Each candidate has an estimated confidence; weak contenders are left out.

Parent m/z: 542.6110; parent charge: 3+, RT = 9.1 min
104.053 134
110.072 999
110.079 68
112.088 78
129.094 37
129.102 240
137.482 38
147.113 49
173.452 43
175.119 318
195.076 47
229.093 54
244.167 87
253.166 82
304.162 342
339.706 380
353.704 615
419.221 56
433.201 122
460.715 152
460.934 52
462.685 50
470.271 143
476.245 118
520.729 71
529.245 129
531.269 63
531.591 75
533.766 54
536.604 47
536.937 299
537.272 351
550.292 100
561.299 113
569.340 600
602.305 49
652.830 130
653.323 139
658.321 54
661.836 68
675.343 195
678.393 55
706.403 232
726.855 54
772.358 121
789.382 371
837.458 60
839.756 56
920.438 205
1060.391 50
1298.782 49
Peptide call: IREAVHMNNKEER
Reliability: very high
Mods: none
Elemental formula: C66H112N24O22S
Monoisotopic mass: 1624.8104 Da
Precursor error: +0.5 ppm
Matched intensity: 76%
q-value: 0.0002
Source protein: C3/C5 convertase (LOC106563698, A0A1S3L2E5)
Observed mass: 1624.811 Da
Residues whose order the peaks leave open: I1-A4
Peak assignments:
110.072: imm(H)
353.704: b6 2+
569.340: b5
789.382: y6
537.272: precursor-NH3 3+ isotope
304.162: y2
175.119: y1
536.937: precursor-NH3 3+
706.403: b6
675.343: y5
460.715: y7 2+
470.271: b4
653.323: b11-NH3 2+
104.053: imm(M)
652.830: b11-H2O 2+
529.245: y8 2+
433.201: y3
772.358: y6-NH3
476.245: b8 2+
561.299: y4
253.166: b2-NH3
112.088: imm(R-NH3)
520.729: y8-NH3 2+
661.836: b11 2+
419.221: b7 2+
229.093: int NN
658.321: y5-NH3
536.604: precursor-H2O 3+

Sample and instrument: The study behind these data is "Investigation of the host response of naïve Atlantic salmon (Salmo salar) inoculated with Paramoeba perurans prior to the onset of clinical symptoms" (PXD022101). The origin of the sample is Salmo salar. Experimental condition: material: blood serum. The digest was prepared with trypsin. Instrument: Q Exactive, HCD.